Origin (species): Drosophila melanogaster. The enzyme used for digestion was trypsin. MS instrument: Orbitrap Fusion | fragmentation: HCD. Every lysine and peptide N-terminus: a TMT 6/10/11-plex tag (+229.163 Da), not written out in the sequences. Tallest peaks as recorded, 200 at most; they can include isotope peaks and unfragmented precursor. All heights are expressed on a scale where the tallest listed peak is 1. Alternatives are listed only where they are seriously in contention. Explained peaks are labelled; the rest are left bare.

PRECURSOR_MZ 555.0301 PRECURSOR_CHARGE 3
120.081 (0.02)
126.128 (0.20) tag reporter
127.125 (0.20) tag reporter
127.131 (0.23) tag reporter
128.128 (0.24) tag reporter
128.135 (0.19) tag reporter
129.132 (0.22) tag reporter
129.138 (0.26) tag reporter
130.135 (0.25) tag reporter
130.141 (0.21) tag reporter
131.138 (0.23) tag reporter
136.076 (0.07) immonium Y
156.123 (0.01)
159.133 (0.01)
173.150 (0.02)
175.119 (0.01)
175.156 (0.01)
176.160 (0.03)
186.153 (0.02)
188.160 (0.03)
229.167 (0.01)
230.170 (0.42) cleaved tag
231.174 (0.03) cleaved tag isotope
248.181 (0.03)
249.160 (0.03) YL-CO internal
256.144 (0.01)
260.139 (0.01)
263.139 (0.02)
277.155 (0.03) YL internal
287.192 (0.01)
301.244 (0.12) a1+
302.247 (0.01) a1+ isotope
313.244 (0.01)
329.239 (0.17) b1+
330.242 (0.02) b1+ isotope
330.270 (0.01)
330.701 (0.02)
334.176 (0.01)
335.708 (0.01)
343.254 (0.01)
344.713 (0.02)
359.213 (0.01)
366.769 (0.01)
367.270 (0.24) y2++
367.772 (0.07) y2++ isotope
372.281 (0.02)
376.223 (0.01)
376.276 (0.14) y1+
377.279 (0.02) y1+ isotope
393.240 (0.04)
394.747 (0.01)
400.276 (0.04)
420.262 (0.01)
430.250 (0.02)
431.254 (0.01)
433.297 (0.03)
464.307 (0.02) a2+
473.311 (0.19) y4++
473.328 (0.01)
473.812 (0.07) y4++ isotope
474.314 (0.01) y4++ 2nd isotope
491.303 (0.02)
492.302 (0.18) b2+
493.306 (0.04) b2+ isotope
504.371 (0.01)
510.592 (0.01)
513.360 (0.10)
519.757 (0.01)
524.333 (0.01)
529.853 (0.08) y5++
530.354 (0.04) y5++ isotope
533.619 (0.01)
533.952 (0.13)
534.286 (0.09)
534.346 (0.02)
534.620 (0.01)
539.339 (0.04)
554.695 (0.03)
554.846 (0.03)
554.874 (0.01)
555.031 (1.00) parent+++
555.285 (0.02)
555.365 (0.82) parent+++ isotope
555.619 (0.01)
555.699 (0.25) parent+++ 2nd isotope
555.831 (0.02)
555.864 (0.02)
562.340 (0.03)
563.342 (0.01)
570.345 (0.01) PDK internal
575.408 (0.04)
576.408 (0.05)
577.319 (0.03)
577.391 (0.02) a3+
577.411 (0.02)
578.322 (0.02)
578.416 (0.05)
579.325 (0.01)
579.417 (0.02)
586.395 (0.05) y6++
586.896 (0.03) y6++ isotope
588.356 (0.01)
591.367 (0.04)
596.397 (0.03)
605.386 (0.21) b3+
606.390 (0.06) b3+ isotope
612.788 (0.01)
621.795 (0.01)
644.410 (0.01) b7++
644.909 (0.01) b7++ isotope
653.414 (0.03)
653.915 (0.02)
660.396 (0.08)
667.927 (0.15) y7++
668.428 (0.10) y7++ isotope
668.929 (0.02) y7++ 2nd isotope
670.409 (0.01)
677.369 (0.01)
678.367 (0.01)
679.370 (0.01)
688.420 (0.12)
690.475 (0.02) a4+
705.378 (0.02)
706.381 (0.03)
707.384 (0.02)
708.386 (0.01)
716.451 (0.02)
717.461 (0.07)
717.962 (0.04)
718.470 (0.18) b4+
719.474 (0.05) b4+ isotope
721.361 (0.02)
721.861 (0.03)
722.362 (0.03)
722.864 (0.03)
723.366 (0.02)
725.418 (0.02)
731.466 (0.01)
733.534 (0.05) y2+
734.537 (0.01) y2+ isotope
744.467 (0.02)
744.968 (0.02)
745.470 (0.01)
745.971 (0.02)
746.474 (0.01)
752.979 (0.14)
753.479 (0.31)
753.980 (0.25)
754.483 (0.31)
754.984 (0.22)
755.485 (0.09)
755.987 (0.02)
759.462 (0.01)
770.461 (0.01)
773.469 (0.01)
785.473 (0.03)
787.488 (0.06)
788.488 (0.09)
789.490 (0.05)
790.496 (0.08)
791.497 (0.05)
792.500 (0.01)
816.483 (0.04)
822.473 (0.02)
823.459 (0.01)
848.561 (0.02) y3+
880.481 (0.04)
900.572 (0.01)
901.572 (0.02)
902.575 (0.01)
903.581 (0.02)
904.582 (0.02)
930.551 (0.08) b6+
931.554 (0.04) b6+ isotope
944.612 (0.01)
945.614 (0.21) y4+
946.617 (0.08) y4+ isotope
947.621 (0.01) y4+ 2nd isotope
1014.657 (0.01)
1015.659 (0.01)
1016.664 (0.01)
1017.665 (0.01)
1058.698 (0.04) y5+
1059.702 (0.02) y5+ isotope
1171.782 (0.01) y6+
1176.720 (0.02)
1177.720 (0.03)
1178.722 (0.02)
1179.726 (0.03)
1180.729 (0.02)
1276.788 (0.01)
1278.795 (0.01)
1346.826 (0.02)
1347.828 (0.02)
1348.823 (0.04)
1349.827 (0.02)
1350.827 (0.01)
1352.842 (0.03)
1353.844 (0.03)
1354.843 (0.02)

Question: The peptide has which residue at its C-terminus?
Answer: K = lysine.

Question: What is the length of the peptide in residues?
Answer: Number of residues: 8.

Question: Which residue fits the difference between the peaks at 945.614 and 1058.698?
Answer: A residue mass of 113.084, that of leucine or isoleucine (L/I), matches the observed gap of 113.084.

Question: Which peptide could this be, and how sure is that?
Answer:
1. VYLLPDKK	confident, 99%

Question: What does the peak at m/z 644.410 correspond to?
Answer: m/z 644.410, ion b7++, the first 7 residues (VYLLPDK), charge 2+.